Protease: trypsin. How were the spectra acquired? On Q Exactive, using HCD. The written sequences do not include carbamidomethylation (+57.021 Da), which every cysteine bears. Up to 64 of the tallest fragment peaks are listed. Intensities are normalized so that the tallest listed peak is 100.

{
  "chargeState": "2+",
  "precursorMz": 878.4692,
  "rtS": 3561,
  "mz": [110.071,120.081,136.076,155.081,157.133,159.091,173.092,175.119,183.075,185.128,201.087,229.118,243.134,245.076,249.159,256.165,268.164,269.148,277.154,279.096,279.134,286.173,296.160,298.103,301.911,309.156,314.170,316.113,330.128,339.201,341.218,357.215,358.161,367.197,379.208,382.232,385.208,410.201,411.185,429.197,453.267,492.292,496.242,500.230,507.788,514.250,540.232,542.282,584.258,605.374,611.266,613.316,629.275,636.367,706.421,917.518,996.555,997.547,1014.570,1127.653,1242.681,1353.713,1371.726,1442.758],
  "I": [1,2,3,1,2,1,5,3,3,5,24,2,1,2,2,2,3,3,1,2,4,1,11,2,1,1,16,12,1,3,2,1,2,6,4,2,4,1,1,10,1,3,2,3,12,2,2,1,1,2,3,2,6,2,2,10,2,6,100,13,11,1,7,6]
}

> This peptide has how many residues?
16 residues.

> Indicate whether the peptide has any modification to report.
No modification to report.

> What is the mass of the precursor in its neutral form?
In daltons, 1754.924, from (m/z − 1.00728) × 2.

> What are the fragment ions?
imm F: 120.081
int AL-CO: 157.133
a2: 173.092
y1: 175.119
b2-H2O: 183.075
int AL: 185.128
b2: 201.087
int DL: 229.118
int ED: 245.076
int ALA: 256.165
a3: 286.173
b3-H2O: 296.160
int AED-H2O: 298.103
int PPN: 309.156
b3: 314.170
int AED: 316.113
a4: 357.215
int EDL: 358.161
b4-H2O: 367.197
y3: 379.208
b4: 385.208
int PPNT: 410.201
int LAED: 429.197
y4: 492.292
b5-H2O: 496.242
y9^2+: 507.788
b5: 514.250
y5: 605.374
b6-H2O: 611.266
b6: 629.275
int PPNTLL: 636.367
y6: 706.421
y8: 917.518
y9-H2O: 996.555
y9-NH3: 997.547
y9: 1014.570
y10: 1127.653
y11: 1242.681
y12-H2O: 1353.713
y12: 1371.726
y13: 1442.758

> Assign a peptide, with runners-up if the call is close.
EALAEDLPPNTLLGFR
Assignment confidence: 0.99
Alternatives: none

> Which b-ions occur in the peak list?
b2, b3, b4, b5 and b6.